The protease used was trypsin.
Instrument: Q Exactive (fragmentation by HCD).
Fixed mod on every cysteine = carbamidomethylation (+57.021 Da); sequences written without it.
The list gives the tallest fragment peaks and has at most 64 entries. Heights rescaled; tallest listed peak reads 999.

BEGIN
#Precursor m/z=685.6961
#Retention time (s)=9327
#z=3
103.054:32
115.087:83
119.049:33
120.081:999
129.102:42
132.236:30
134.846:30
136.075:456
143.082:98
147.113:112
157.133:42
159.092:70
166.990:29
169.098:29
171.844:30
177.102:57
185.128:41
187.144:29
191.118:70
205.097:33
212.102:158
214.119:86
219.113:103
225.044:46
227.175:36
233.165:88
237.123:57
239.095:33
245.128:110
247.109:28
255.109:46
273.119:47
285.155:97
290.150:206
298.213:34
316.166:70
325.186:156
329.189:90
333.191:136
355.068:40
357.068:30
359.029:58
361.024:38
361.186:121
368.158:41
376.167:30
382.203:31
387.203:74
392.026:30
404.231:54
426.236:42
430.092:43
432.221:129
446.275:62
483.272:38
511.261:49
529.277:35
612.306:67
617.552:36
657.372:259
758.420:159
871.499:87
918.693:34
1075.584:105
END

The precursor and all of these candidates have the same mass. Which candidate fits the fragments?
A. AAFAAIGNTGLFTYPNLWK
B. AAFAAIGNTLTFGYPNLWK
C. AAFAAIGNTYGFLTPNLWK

Final answer: C, AAFAAIGNTYGFLTPNLWK. Series b and y, matched ions: 9 for A, 9 for B and 12 for C.

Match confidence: almost certain, 99%
Labelled peaks:
m/z 147.113: y1
m/z 333.191: y2
m/z 446.275: y3
m/z 657.372: y5
m/z 329.189: y5++
m/z 758.420: y6
m/z 871.499: y7
m/z 1075.584: y9
m/z 143.082: b2
m/z 290.150: b3
m/z 361.186: b4
m/z 432.221: b5
m/z 129.102: y1-H2O
m/z 316.166: y2-NH3
m/z 115.087: a2
m/z 404.231: a5
m/z 157.133: AI-CO internal
m/z 177.102: GF-CO internal
m/z 185.128: AI internal
m/z 191.118: AF-CO internal
m/z 205.097: GF internal
m/z 212.102: PN internal
m/z 219.113: AF internal
m/z 255.109: GNT-H2O internal
m/z 273.119: GNT internal
m/z 285.155: IGN internal
m/z 325.186: PNL internal
m/z 368.158: YGF internal
m/z 426.236: LTPN internal
m/z 120.081: imm. F
m/z 136.075: imm. Y
m/z 159.092: imm. W